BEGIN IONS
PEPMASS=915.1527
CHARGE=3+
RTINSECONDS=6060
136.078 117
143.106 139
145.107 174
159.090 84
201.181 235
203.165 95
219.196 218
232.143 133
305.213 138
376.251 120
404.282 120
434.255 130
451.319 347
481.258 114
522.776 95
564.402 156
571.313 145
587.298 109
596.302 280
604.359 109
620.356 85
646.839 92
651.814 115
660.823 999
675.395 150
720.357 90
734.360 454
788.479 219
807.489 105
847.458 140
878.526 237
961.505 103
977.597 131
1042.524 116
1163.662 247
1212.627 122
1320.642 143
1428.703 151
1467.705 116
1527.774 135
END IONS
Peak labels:
y_1: 451.319
y_2: 564.402
y_4: 807.489
y_5: 878.526
y_6: 977.597
y_8: 1163.662
b_1: 434.255
b_2: 571.313
b_4: 847.458
b_5: 961.505
b_5^2: 481.258
b_7^2: 596.302
b_8: 1320.642
b_8^2: 660.823
b_9: 1467.705
b_9^2: 734.360
b_6-18^2: 522.776
b_7-18^2: 587.298
b_8-18^2: 651.814
Imm-Y: 136.078
intact tag: 305.213
Peptide call: (+304.21)-EHYLNTEEFIDAVANELK(+304.21)
Est. probability: 99%
Other possibilities: n/a
Elemental formula: C109[13C]14H191N29[15N]2O39
Explained intensity: 63%

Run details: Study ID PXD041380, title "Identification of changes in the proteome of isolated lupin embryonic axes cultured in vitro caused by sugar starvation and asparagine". Species listed for the study: Lupinus albus and Lupinus mutabilis. Experimental condition: material: embryonic axes; time: 96 h in vitro culture; medium: Heller medium. enzyme=trypsin. Data were collected on Q Exactive.